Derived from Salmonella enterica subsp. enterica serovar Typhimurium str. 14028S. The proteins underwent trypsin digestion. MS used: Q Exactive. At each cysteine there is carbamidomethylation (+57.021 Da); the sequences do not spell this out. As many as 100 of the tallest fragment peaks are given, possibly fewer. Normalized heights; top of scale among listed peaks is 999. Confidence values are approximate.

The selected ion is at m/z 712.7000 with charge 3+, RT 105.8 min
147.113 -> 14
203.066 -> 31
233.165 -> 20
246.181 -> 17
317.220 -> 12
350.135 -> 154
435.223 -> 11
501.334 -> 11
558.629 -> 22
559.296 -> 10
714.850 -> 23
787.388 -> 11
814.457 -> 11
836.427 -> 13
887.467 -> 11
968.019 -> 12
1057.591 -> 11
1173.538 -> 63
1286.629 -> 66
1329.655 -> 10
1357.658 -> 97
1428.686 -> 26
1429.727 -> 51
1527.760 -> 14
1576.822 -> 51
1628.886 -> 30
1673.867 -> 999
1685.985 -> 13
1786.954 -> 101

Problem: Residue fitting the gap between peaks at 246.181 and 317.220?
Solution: Spacing 71.039 -> alanine (A), residue mass 71.037.

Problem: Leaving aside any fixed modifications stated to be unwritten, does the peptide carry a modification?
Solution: None to report.

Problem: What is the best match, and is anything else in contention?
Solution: SDFLPFSRPAMGAEELAAVK (very strong, 99%)

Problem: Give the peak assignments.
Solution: 147.113 y1 | 203.066 b2 | 246.181 y2 | 317.220 y3 | 350.135 b3 | 501.334 y5 | 1576.822 y15 | 1673.867 y16 | 1786.954 y17

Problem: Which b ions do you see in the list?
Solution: b2 and b3.

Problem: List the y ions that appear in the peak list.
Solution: y1, y2, y3, y5, y15, y16 and y17.

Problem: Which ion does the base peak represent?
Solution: Peak at m/z 1673.867, assigned y16: the last 16 residues (PFSRPAMGAEELAAVK), charge 1+.

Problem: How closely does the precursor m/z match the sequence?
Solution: Calculation gives m/z 712.6980, hence an error of +2.8 ppm.